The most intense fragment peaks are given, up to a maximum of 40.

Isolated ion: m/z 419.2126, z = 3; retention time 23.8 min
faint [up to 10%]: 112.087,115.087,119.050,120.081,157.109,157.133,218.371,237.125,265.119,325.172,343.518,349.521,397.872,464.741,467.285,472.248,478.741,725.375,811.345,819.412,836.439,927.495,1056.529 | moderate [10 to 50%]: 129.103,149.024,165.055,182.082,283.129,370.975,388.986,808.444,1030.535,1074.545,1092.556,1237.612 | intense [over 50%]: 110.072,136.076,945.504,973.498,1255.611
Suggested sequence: RTFTRSSHTY
Conf.: probable
Calculated mass: 1254.6105 Da
Share of listed intensity explained: 56%
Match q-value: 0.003
From protein: Filamin-C (FLNC, Q14315)
Residues: 2176-2185
Observed mass: 1254.616 Da
Order taken from the database: R1-S7
Fragment annotation: 945.504 a8, 136.076 Y immonium, 110.072 H immonium, 973.498 b8, 182.082 y1, 283.129 y2, 1074.545 b9, 808.444 a7, 112.087 R-17 immonium, 836.439 b7, 120.081 F immonium, 1056.529 b9-18, 265.119 y2-18, 478.741 b8-17(2+), 819.412 b7-17

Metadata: Species: Homo sapiens. The sample: extract: MHC class I immunoprecipitated peptides. These are peptides measured without any protease digest. Run on orbitrap.